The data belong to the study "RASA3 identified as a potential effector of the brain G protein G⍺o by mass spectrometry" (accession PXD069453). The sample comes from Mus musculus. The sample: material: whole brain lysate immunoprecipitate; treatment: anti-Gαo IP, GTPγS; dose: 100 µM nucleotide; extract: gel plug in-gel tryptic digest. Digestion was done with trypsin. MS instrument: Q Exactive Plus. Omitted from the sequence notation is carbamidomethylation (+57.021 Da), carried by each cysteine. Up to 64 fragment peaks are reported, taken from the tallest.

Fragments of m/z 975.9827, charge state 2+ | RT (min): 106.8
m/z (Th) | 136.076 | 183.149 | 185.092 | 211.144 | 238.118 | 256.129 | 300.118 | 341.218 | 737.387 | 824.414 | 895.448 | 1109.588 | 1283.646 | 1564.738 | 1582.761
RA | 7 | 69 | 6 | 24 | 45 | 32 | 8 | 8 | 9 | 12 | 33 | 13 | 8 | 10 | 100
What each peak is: y7 = 737.387, y8 +S = 824.414, y9 +A = 895.448, y11 +TL = 1109.588, y13 +SS = 1283.646, y16 +PDS = 1582.761, b3 +GTP = 256.129, y16-H2O = 1564.738, b3-H2O = 238.118, PI-CO internal = 183.149, PI internal = 211.144, PDS internal = 300.118
Leading candidate: GTPIPDSSSTLASGEFTGVK
Assignment confidence: 90%
Calculated monoisotopic mass: 1949.9582 Da; Precursor mass error: -3.8 ppm; Share of listed intensity explained: 94%; Bonds covered: 7 of 19; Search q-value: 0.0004; Protein match: Epidermal growth factor receptor substrate 15-like 1 (Eps15l1, Q60902); Protein positions: 363-382